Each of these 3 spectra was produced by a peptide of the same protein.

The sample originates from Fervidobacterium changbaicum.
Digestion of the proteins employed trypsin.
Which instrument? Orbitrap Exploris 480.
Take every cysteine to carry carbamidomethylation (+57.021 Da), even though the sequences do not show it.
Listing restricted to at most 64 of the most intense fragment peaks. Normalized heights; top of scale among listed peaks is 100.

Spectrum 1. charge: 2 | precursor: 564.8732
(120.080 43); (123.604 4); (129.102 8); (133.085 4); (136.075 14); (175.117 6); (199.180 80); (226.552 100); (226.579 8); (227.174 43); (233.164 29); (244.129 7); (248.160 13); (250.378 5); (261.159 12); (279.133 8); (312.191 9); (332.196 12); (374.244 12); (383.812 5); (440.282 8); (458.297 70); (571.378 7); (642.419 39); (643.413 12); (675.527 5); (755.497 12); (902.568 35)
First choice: IIFIALPLTK
Posterior probability: 99%
Peak assignments: 120.080 (Imm-F); 129.102 (y1-H2O); 199.180 (a2); 227.174 (b2); 233.164 (internal IF-CO); 248.160 (y2); 261.159 (internal IF); 312.191 (internal PLT); 332.196 (internal FIA); 374.244 (b3); 440.282 (y4-H2O); 458.297 (y4); 571.378 (y5); 642.419 (y6); 755.497 (y7); 902.568 (y8)

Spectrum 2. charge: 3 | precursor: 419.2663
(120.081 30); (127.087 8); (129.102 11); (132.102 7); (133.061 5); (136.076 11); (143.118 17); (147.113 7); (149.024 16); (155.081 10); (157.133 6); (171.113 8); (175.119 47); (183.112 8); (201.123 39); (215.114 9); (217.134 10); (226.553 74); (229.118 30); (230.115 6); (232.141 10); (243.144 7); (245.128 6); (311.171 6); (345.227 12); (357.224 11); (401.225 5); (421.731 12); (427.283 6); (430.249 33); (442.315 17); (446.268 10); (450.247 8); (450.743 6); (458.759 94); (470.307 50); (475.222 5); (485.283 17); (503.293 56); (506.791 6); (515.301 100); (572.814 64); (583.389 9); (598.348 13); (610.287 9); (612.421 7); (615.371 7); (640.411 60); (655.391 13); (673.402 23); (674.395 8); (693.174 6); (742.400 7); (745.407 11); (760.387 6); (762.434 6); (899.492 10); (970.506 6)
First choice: RVTILGLGTIGR
Posterior probability: 99%
Peak assignments: 120.081 (b2-NH3^2); 175.119 (y1); 215.114 (y2-NH3); 232.141 (y2); 243.144 (y5-H2O^2); 345.227 (y3); 357.224 (b3); 442.315 (a4); 446.268 (y4); 470.307 (b4); 485.283 (y5-H2O); 503.293 (y5); 583.389 (b5); 612.421 (a6); 640.411 (b6); 655.391 (y7-H2O); 673.402 (y7)

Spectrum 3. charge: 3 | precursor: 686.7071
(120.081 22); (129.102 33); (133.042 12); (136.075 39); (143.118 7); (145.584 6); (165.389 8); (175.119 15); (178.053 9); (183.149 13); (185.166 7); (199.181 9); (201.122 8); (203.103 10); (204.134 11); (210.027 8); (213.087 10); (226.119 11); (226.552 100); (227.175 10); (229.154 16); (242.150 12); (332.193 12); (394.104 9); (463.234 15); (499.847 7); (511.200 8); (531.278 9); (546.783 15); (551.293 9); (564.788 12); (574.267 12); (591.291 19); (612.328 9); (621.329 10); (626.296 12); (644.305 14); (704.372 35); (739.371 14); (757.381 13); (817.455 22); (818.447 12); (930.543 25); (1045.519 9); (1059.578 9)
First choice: ETYHLINKELILQMQGK
Posterior probability: 99%
Peak assignments: 129.102 (y1-H2O); 136.075 (Imm-Y); 199.181 (internal LI-CO); 203.103 (a2); 204.134 (y2); 213.087 (b2-H2O); 227.175 (internal LI); 242.150 (internal LQ); 332.193 (y3); 463.234 (y4); 564.788 (b9^2); 574.267 (y5-NH3); 591.291 (y5); 612.328 (b10-H2O^2); 621.329 (b10^2); 626.296 (b5-H2O); 644.305 (b5); 704.372 (y6); 739.371 (b6-H2O); 757.381 (b6); 817.455 (y7); 930.543 (y8); 1059.578 (y9)

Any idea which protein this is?
Hydroxyacid dehydrogenase (CBS1_01925, A0ABX5QQI4).

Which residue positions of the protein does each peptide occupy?
RVTILGLGTIGR (146-157), IIFIALPLTK (199-208), ETYHLINKELILQMQGK (209-225).

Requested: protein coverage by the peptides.
39 of 326 residues; coverage 12%.